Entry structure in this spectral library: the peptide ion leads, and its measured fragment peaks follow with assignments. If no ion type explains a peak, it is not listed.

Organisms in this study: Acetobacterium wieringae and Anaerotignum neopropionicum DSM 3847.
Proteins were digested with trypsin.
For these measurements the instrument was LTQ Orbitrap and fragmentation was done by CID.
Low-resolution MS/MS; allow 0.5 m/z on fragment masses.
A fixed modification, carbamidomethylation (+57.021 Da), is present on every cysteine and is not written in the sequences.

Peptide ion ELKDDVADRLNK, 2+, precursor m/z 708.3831
468.37  880 "b_4-H2O"
486.36  224 "b_4"
523.30  202 "y_9^2+"
530.39  1616 "y_4"
583.44  462 "b_5-H2O"
587.52  761 "y_10^2+"
601.42  252 "b_5"
643.81  503 "y_11^2+"
699.33  10000 "precursor-H2O^2+"
815.45  1257 "y_7"
816.63  181 "y_7 isotope"
886.39  520 "b_8"
913.60  203 "y_8-NH3"
930.59  1099 "y_8"
931.54  284 "y_8 isotope"
1027.50  377 "y_9-H2O"
1045.44  715 "y_9"
1046.62  251 "y_9 isotope"
Confidence: high

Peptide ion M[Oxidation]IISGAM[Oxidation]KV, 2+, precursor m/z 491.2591
233.05  2722 "a_2"
246.13  190 "y_2"
261.13  2656 "b_2"
374.36  4790 "b_3"
393.26  471 "y_3"
432.84  1956 "b_8^2+"
461.24  632 "b_4"
464.36  269 "y_4"
482.30  781 "precursor-H2O^2+"
521.27  1626 "y_5"
589.24  176 "b_6"
590.39  228 "y_6-H2O"
608.43  7554 "y_6"
703.48  270 "y_7-H2O"
721.40  10000 "y_7"
736.32  1798 "b_7"
Confidence: high